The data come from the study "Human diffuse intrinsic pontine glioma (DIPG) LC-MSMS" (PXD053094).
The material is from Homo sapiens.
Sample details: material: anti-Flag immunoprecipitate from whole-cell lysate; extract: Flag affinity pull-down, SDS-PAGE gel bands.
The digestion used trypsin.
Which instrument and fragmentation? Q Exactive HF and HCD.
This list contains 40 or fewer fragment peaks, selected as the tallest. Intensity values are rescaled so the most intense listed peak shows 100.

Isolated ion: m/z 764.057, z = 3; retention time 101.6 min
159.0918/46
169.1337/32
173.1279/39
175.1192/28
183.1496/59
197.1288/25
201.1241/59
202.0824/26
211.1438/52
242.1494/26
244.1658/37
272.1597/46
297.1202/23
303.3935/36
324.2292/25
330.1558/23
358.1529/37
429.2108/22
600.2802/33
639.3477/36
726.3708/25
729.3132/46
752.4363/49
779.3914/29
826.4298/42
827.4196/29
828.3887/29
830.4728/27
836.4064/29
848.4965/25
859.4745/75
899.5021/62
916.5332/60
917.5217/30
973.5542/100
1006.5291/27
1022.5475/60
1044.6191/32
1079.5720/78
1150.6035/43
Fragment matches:
Imm-W 159.0918
a2 330.1558
b2 358.1529
b4 600.2802
b5 729.3132
b6 828.3887
y8-NH3 899.5021
y8 916.5332
y9 973.5542
Possible sequences:
  [Carbamidomethyl]-NWIEEVTGMSIGPNFQLGLK	weak, 40%
Measured neutral mass: 2289.149 Da